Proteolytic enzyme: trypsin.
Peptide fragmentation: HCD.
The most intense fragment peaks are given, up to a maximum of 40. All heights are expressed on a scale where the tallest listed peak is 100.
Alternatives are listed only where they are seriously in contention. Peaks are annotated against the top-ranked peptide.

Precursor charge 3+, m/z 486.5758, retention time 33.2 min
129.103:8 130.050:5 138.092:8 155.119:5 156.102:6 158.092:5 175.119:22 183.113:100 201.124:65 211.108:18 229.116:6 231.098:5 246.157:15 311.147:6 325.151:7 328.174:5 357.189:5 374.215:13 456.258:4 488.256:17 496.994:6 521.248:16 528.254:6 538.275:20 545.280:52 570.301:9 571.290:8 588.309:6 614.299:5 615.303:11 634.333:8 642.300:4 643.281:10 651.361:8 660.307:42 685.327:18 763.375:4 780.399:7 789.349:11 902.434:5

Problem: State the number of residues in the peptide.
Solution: Residues: 13.

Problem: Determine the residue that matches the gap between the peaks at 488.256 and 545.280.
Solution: The residue matching the gap of 57.024 is glycine (G), residue mass 57.021.

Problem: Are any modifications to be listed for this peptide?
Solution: Yes, it carries deamidation on N8.

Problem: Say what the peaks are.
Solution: 175.12 (y(1) +R) | 246.16 (y(2) +A) | 374.22 (y(3) +Q) | 488.26 (y(4) +N) | 545.28 (y(5) +G) | 660.31 (y(6) +N[Deamidated]) | 789.35 (y(7) +E) | 902.43 (y(8) +L) | 615.30 (y(11)^2+ +NGR) | 229.12 (b(2) +EV) | 642.30 (b(12)^2+) | 158.09 (y(1)-NH3) | 357.19 (y(3)-NH3) | 528.25 (y(5)-NH3) | 643.28 (y(6)-NH3) | 211.11 (b(2)-H2O) | 325.15 (b(3)-H2O) | 538.28 (b(5)-H2O) | 651.36 (b(6)-H2O) | 780.40 (b(7)-H2O) | 201.12 (a(2)) | 328.17 (internal NGR) | 456.26 (internal GRLE)

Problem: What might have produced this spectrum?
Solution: EVNGRLEN[Deamidated]GNQAR (confidence 0.99)

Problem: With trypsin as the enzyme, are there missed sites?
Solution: The peptide has 1, after R5.

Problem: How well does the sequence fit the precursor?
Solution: The computed m/z is 486.5746; the error is therefore +2.5 ppm.

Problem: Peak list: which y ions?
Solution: y1, y2, y3, y4, y5, y6, y7, y8 and y11.

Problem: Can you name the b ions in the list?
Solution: b2 and b12.